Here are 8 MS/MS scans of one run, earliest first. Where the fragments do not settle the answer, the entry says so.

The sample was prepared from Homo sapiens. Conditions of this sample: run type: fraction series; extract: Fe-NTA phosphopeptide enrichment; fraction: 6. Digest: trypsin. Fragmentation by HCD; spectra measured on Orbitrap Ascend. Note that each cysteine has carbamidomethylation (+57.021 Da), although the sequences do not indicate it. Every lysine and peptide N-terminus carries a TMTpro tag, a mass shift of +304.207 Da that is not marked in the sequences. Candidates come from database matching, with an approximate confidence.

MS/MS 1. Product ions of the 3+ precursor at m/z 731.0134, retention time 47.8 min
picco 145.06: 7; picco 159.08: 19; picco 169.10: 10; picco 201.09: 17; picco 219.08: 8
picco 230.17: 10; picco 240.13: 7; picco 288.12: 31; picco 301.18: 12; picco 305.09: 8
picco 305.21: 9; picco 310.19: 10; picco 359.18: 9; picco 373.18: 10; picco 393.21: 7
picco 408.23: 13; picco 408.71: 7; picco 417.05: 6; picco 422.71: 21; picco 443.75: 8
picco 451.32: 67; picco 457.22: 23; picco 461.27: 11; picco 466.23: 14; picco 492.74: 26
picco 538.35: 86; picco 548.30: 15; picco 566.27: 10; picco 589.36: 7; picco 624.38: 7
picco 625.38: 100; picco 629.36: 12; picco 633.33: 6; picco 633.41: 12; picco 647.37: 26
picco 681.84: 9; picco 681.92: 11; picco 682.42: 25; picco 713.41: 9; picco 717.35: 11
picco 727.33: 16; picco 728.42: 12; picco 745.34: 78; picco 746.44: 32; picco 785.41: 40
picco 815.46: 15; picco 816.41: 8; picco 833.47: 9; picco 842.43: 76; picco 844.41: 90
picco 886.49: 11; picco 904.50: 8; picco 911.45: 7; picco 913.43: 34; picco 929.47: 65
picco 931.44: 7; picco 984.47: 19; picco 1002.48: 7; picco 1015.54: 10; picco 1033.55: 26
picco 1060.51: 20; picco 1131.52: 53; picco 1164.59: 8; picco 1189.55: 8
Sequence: SS[Phospho]SVVSAEMSGCSSK
ID confidence: 60%
Close rivals: S[Phospho]SSVVSAEMSGCSSK - 35%
The doubt is over which residue is modified.
Annotated peaks under the best match: 145.06 [int(SG)]; 159.08 [int(SA)]; 201.09 [int(AE)]; 219.08 [int(MS)]; 288.12 [int(SAE)]; 305.09 [int(SGC)]; 305.21 [whole tag]; 393.21 [y(4)(2+)]; 451.32 [y(1)]; 461.27 [b(2)-H3PO4]; 538.35 [y(2)]; 548.30 [b(3)-H3PO4]; 625.38 [y(3)]; 647.37 [b(4)-H3PO4]; 717.35 [a(4)]; 727.33 [b(4)-H2O]; 745.34 [b(4)]; 746.44 [b(5)-H3PO4]; 785.41 [y(4)]; 816.41 [a(5)]; 833.47 [b(6)-H3PO4]; 842.43 [y(5)]; 844.41 [b(5)]; 904.50 [b(7)-H3PO4]; 911.45 [y(6)-H2O]; 913.43 [b(6)-H2O]; 929.47 [y(6)]; 931.44 [b(6)]; 984.47 [b(7)-H2O]; 1002.48 [b(7)]; 1033.55 [b(8)-H3PO4]; 1060.51 [y(7)]; 1131.52 [b(8)]; 1164.59 [b(9)-H3PO4]; 1189.55 [y(8)]

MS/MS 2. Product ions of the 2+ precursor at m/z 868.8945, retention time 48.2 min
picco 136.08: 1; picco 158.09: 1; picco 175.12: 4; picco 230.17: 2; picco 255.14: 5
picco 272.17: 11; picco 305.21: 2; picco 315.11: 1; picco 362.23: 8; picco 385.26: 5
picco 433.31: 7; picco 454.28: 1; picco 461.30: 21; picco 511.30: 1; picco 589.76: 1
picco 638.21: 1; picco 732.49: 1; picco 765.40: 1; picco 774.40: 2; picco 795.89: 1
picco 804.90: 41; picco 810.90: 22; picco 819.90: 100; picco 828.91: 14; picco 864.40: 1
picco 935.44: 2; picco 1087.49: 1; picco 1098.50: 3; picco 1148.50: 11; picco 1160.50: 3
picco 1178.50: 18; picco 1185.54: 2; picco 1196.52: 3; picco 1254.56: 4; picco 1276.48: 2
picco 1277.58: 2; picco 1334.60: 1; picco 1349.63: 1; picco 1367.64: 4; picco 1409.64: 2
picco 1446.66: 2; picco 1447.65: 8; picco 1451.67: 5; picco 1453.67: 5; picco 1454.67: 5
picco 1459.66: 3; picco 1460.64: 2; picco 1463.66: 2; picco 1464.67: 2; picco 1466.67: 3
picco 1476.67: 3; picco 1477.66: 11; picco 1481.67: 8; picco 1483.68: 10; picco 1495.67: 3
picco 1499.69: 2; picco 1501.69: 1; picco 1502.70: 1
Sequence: GVPGCCYSS[Phospho]LPR
ID confidence: 98%
PTMs: phosphorylation on S9
Formula: C64[13C]7H115N18[15N]2O24PS2
Precursor error: -0.2 ppm
Annotated peaks: 136.08 [imm(Y)]; 158.09 [y(1)-NH3]; 175.12 [y(1)]; 255.14 [y(2)-NH3]; 272.17 [y(2)]; 305.21 [whole tag]; 315.11 [int(PGC)]; 362.23 [b(1)]; 385.26 [y(3)]; 433.31 [a(2)]; 454.28 [y(4)-H3PO4]; 461.30 [b(2)]; 589.76 [y(10)-H3PO4(2+)]; 638.21 [int(PGCCY)]; 819.90 [p-H3PO4(2+)]; 864.40 [y(7)-H3PO4]; 935.44 [b(6)]; 1098.50 [b(7)]; 1178.50 [y(10)-H3PO4]; 1185.54 [b(8)]; 1254.56 [b(9)-H3PO4]; 1276.48 [y(10)]; 1277.58 [y(11)-H3PO4]; 1367.64 [b(10)-H3PO4]

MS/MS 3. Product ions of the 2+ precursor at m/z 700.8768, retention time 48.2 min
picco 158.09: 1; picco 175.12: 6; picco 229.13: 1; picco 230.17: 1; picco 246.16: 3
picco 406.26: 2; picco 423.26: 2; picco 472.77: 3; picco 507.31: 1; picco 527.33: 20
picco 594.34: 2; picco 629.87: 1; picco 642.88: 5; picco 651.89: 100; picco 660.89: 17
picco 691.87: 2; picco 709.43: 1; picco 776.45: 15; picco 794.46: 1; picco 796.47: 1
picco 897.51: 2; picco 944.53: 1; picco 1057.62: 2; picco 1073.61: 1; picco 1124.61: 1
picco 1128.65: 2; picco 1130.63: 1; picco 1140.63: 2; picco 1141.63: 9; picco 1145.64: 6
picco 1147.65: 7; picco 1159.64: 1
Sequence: TTSIS[Phospho]PALAR
ID confidence: 99%
PTMs: phosphorylation on S5
Formula: C51[13C]7H103N14[15N]2O21P
Precursor error: -0.5 ppm
Annotated peaks: 158.09 [y(1)-NH3]; 175.12 [y(1)]; 229.13 [y(2)-NH3]; 246.16 [y(2)]; 406.26 [b(1)]; 507.31 [b(2)]; 527.33 [y(5)]; 594.34 [b(3)]; 651.89 [p-H3PO4(2+)]; 691.87 [p-H2O(2+)]; 709.43 [y(7)-H3PO4]; 776.45 [b(5)-H3PO4]; 796.47 [y(8)-H3PO4]; 897.51 [y(9)-H3PO4]; 944.53 [b(7)-H3PO4]; 1057.62 [b(8)-H3PO4]; 1128.65 [b(9)-H3PO4]

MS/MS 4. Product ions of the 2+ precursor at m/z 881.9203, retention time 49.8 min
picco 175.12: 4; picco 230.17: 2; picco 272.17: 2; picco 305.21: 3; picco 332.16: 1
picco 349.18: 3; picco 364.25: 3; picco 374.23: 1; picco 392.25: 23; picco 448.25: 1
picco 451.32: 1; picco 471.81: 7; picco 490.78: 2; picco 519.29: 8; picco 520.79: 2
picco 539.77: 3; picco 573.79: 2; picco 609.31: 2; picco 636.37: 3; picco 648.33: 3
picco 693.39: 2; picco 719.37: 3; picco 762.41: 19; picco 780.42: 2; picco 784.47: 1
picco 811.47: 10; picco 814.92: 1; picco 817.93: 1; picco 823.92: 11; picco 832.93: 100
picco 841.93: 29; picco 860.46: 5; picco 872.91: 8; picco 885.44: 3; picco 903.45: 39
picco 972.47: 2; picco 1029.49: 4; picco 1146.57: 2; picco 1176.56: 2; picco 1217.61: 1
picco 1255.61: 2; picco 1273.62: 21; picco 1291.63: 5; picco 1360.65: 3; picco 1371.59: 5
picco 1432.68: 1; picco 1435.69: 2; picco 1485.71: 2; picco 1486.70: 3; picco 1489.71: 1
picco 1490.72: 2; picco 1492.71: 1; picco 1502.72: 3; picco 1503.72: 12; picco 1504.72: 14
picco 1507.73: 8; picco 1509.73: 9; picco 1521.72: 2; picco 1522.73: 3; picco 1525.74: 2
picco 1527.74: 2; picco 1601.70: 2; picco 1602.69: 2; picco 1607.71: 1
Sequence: SPFGS[Phospho]PSAEAVSSR
ID confidence: 95%
PTMs: phosphorylation on S5
Formula: C66[13C]7H117N18[15N]2O28P
Precursor error: +0.1 ppm
Annotated peaks: 175.12 [y(1)]; 305.21 [whole tag]; 332.16 [y(3)-NH3]; 349.18 [y(3)]; 364.25 [a(1)]; 392.25 [b(1)]; 448.25 [y(4)]; 519.29 [y(5)]; 636.37 [b(3)]; 648.33 [y(6)]; 693.39 [b(4)]; 719.37 [y(7)]; 762.41 [b(5)-H3PO4]; 832.93 [p-H3PO4(2+)]; 872.91 [p-H2O(2+)]; 885.44 [y(9)-H2O]; 903.45 [y(9)]; 972.47 [y(10)-H3PO4]; 1029.49 [y(11)-H3PO4]; 1146.57 [b(9)-H3PO4]; 1176.56 [y(12)-H3PO4]; 1217.61 [b(10)-H3PO4]; 1273.62 [y(13)-H3PO4]; 1371.59 [y(13)]

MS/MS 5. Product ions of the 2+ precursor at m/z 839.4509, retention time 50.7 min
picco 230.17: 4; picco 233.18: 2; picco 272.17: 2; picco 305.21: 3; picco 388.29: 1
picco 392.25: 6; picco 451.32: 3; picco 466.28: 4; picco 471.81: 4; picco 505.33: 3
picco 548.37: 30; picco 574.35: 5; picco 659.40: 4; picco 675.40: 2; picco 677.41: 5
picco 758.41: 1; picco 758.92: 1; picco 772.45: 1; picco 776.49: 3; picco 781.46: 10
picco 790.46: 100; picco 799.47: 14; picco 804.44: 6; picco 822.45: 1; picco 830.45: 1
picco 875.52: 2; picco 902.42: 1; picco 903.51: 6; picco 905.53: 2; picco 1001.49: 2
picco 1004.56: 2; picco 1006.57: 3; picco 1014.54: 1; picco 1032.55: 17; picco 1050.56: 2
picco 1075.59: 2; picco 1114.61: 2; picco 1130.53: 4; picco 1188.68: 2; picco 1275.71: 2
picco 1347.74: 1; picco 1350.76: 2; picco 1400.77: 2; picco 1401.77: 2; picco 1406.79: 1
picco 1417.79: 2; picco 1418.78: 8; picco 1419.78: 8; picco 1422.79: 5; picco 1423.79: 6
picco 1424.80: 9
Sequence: SLS[Phospho]TEVEPK
ID confidence: 98%
PTMs: phosphorylation on S3
Formula: C58[13C]14H123N12[15N]4O26P
Precursor error: -0.6 ppm
Annotated peaks: 305.21 [whole tag]; 392.25 [b(1)]; 451.32 [y(1)]; 505.33 [b(2)]; 548.37 [y(2)]; 574.35 [b(3)-H3PO4]; 659.40 [y(3)-H2O]; 675.40 [b(4)-H3PO4]; 677.41 [y(3)]; 776.49 [y(4)]; 790.46 [p-H3PO4(2+)]; 804.44 [b(5)-H3PO4]; 830.45 [p-H2O(2+)]; 902.42 [b(5)]; 903.51 [b(6)-H3PO4]; 905.53 [y(5)]; 1001.49 [b(6)]; 1006.57 [y(6)]; 1032.55 [b(7)-H3PO4]; 1075.59 [y(7)-H3PO4]; 1130.53 [b(7)]; 1188.68 [y(8)-H3PO4]

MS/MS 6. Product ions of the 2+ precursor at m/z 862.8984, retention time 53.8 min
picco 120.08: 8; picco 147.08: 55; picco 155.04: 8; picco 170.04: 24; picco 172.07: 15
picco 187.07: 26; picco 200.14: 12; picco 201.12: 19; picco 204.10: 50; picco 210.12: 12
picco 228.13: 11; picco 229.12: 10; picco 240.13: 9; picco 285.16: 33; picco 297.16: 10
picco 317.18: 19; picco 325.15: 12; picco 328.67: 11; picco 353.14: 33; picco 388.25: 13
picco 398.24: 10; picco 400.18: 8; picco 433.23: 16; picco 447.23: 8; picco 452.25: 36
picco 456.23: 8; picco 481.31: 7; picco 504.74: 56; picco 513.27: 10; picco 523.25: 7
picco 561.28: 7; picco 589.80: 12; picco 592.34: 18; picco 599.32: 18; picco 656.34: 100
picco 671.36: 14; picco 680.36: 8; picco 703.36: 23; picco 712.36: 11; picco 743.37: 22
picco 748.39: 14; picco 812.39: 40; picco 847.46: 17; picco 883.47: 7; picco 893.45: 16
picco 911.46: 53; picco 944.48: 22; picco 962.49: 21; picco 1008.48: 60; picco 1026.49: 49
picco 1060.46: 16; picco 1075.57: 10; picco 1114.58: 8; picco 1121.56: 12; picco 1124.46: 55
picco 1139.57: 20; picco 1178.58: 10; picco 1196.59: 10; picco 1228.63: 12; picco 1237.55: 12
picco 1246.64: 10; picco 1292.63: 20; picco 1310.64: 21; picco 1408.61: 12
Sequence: M[Oxidation]FGSS[Phospho]VDLGNLGQ
ID confidence: 98%
PTMs: oxidation on M1 and phosphorylation on S5
Formula: C64[13C]7H115N16[15N]2O27PS
Precursor error: +0.6 ppm
Annotated peaks: 120.08 [imm(F)]; 147.08 [y(1)]; 172.07 [int(GN)]; 187.07 [y(2)-NH3]; 200.14 [int(NL-CO)]; 201.12 [int(DL-CO)]; 204.10 [y(2)]; 228.13 [int(NL)]; 229.12 [int(DL)]; 285.16 [int(LGN)]; 317.18 [y(3)]; 398.24 [int(LGNL)]; 400.18 [int(DLGN)]; 452.25 [b(1)]; 592.34 [b(3)-CH4SO]; 599.32 [b(2)]; 656.34 [b(3)]; 743.37 [b(4)]; 812.39 [b(5)-H3PO4]; 911.46 [b(6)-H3PO4]; 1026.49 [b(7)-H3PO4]; 1060.46 [b(7)-CH4SO]; 1124.46 [b(7)]; 1139.57 [b(8)-H3PO4]; 1196.59 [b(9)-H3PO4]; 1237.55 [b(8)]; 1310.64 [b(10)-H3PO4]; 1408.61 [b(10)]

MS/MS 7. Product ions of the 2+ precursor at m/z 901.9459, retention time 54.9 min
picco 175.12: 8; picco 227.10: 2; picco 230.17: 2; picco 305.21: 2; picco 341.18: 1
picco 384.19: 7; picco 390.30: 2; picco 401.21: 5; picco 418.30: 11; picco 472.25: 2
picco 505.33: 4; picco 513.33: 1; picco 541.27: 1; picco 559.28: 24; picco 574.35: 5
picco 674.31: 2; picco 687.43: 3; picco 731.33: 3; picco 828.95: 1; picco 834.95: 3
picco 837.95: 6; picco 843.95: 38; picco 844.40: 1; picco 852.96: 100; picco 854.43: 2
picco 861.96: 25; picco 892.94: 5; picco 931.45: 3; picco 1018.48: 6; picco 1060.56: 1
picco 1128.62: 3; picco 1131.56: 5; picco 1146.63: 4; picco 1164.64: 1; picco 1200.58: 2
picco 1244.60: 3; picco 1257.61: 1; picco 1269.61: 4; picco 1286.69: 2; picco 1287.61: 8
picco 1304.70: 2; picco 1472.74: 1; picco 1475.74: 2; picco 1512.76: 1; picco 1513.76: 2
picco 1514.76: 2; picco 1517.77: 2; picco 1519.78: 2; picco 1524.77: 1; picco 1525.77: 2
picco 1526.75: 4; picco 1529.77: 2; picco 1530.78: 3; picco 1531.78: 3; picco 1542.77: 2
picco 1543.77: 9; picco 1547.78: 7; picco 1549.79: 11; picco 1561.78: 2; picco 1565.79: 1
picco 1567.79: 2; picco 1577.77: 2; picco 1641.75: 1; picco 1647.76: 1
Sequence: LSS[Phospho]LSSLGDSAPER
ID confidence: 99%
PTMs: phosphorylation on S3
Formula: C66[13C]7H125N18[15N]2O30P
Precursor error: -0.6 ppm
Annotated peaks: 175.12 [y(1)]; 227.10 [int(PE)]; 305.21 [whole tag]; 384.19 [y(3)-NH3]; 390.30 [a(1)]; 401.21 [y(3)]; 418.30 [b(1)]; 472.25 [y(4)]; 505.33 [b(2)]; 541.27 [y(5)-H2O]; 559.28 [y(5)]; 574.35 [b(3)-H3PO4]; 674.31 [y(6)]; 687.43 [b(4)-H3PO4]; 731.33 [y(7)]; 852.96 [p-H3PO4(2+)]; 854.43 [b(5)-H2O]; 892.94 [p-H2O(2+)]; 931.45 [y(9)]; 1018.48 [y(10)]; 1131.56 [y(11)]; 1146.63 [b(9)-H3PO4]; 1200.58 [y(12)-H3PO4]; 1244.60 [b(9)]; 1287.61 [y(13)-H3PO4]; 1304.70 [b(11)-H3PO4]; 1530.78 [b(13)-H3PO4]; 1531.78 [b(13)-H3PO4+i]

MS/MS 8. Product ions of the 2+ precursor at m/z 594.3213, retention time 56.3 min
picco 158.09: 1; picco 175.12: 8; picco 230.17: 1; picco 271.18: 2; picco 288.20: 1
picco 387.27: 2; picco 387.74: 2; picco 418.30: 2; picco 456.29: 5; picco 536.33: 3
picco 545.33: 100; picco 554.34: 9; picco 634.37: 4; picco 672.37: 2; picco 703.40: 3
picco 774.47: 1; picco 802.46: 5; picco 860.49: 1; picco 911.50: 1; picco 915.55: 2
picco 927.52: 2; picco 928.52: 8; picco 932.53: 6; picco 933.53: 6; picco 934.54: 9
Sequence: ISES[Phospho]VLR
ID confidence: 80%
Close rivals: LTDS[Phospho]VLR - 5%; another sequence or form - 15%
Another sequence also explains some of the peaks.
Annotated peaks under the best match: 158.09 [y(1)-NH3]; 175.12 [y(1)]; 271.18 [y(2)-NH3]; 288.20 [y(2)]; 387.27 [y(3)]; 418.30 [b(1)]; 456.29 [y(4)-H3PO4]; 545.33 [p-H3PO4(2+)]; 634.37 [b(3)]; 672.37 [y(6)-H3PO4]; 703.40 [b(4)-H3PO4]; 802.46 [b(5)-H3PO4]; 915.55 [b(6)-H3PO4]